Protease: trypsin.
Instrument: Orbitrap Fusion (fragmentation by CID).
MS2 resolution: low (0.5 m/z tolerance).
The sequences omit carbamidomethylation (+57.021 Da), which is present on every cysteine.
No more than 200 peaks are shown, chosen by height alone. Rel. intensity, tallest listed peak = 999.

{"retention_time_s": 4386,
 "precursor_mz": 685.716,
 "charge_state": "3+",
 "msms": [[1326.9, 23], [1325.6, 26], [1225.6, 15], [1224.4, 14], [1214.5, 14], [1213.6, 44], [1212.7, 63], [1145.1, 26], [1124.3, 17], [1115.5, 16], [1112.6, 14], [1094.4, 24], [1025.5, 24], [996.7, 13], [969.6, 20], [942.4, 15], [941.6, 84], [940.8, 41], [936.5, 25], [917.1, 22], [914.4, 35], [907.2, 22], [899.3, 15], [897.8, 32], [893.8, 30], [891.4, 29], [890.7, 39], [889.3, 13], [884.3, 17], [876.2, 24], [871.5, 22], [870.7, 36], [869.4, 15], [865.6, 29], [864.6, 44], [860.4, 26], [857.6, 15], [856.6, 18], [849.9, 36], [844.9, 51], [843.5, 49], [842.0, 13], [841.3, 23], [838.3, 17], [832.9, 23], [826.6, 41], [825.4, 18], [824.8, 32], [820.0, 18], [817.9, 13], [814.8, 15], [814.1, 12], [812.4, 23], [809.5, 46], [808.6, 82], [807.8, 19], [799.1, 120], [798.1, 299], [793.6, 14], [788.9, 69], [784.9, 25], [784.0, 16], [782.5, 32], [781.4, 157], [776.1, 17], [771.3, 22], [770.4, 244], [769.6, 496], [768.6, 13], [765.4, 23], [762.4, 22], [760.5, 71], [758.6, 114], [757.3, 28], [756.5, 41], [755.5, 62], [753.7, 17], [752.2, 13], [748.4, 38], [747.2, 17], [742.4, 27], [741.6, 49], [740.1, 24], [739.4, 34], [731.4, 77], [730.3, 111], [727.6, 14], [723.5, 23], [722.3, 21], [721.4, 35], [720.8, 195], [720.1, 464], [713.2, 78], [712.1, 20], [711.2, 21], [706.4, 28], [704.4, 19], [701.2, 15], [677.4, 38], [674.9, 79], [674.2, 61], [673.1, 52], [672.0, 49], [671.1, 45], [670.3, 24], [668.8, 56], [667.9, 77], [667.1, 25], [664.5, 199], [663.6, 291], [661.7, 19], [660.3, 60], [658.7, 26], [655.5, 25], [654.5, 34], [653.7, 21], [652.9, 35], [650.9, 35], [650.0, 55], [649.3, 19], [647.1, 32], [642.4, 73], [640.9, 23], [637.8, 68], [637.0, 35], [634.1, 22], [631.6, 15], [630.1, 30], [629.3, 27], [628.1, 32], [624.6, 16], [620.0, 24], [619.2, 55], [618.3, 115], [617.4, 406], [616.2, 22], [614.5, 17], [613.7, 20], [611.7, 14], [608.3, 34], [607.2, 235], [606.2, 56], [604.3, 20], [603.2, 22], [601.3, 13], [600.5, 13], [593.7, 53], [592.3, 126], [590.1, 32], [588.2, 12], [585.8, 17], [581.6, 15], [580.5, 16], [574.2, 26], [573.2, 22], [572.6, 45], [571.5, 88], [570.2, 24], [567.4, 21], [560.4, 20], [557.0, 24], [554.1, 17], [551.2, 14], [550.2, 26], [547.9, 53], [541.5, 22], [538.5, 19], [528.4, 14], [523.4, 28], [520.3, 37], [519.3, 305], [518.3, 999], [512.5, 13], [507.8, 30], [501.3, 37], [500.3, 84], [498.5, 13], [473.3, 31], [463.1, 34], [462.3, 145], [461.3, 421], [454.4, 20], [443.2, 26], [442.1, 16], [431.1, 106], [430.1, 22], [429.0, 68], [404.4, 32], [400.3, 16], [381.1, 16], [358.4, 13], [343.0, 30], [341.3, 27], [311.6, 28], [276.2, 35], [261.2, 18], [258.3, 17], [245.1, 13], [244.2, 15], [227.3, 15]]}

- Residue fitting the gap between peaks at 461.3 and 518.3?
  Observed difference: 57.0. Matching residue: glycine (G). Residue mass: 57.0.

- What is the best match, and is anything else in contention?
  DAGIDVGKIDEVILVGGQTR, 0.99

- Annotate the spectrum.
  y2 276.2
y4 461.3
y5 518.3
y6 617.4
y7 730.3
y8 843.5
b6 571.5
b12 1212.7
b12 2+ 607.2
b13 2+ 663.6
b14 2+ 720.1
b15 2+ 769.6
b16 2+ 798.1
y5-H2O 500.3
y4 isotope 462.3
y5 isotope 519.3
y6 isotope 618.3
b12 isotope 1213.6